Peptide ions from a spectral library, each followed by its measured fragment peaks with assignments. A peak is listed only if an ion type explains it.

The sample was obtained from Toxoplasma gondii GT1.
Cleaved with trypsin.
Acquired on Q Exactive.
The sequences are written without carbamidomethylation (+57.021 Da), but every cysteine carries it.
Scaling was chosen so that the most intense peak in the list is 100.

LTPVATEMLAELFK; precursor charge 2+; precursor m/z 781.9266
#1 120.081|48 F immonium
#2 129.102|28 y1-H2O
#3 143.118|7 internal VA-CO
#4 147.112|12 y1
#5 171.112|8 internal VA
#6 187.143|20 a2
#7 197.128|46 b2-H2O
#8 215.137|17 b2
#9 233.165|7 internal LF-CO
#10 243.132|7 internal EL
#11 261.156|7 internal LF
#12 268.164|28 internal PVA
#13 294.181|16 y2
#14 369.213|9 internal TPVA
#15 407.260|6 y3
#16 498.251|8 internal PVATE
#17 536.302|11 y4
#18 607.339|20 y5
#19 629.296|9 internal PVATEM
#20 665.853|11 y12-H2O^2
#21 674.861|35 y12^2
#22 720.428|10 y6
#23 851.469|24 y7
#24 980.510|23 y8
#25 1081.556|43 y9
#26 1134.592|12 y10-H2O
#27 1152.595|100 y10
#28 1251.661|15 y11
#29 1348.695|19 y12
Conf.: confident

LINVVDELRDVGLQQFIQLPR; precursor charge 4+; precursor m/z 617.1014
#1 175.120|24 y1
#2 199.179|72 a2
#3 227.175|16 b2
#4 255.143|27 y2-NH3
#5 272.172|46 y2
#6 341.218|26 b3
#7 385.258|35 y3
#8 513.312|96 y4
#9 609.381|14 y5-NH3
#10 626.399|100 y5
#11 773.462|58 y6
#12 901.525|28 y7
#13 1323.722|30 b12
Conf.: confident